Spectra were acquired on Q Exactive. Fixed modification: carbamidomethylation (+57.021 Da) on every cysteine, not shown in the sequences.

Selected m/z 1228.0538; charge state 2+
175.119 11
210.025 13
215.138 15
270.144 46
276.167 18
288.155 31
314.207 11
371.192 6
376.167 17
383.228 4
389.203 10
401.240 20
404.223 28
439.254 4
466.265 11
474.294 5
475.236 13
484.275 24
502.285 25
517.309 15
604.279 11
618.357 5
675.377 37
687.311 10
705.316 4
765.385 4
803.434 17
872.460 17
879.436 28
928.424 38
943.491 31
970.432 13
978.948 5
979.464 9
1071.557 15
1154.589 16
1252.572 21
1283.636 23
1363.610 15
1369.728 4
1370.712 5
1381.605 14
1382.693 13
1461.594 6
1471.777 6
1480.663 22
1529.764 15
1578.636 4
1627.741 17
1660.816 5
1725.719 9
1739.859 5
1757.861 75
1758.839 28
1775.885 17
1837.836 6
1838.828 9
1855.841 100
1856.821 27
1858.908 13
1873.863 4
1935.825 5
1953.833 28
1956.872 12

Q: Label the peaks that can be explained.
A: y1 (175.119), internal LT (215.138), b3-18 (270.144), y2 (276.167), b3 (288.155), internal TVL (314.207), internal PMF (376.167), b4-18 (383.228), b4 (401.240), y3 (404.223), a5 (474.294), internal PMFV (475.236), b5-18 (484.275), b5 (502.285), y4 (517.309), internal PMFVE (604.279), y5 (618.357), y6 (675.377), y7 (803.434), y8-98 (872.460), y16-98^2 (928.424), y9-98 (943.491), y8 (970.432), y17-98^2 (978.948), y17-98^2+i (979.464), y10-98 (1071.557), y11-98 (1252.572), y12-98 (1381.605), y12-18 (1461.594), y13-98 (1480.663), y13 (1578.636), y14-98 (1627.741), y14 (1725.719), y16-98 (1855.841), y16-98+i (1856.821), y16-18 (1935.825), y16 (1953.833), y17-98 (1956.872)

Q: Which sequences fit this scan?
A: STVLTPMFVET(+79.97)QAS(+79.97)QGTLQTR (99%)

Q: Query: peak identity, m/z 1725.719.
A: That's y14 at m/z 1725.719, in other words the last 14 residues (FVETQASQGTLQTR), charge 1+.

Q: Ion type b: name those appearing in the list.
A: b3, b4 and b5.

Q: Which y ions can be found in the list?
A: y1, y2, y3, y4, y5, y6, y7, y8, y13, y14 and y16.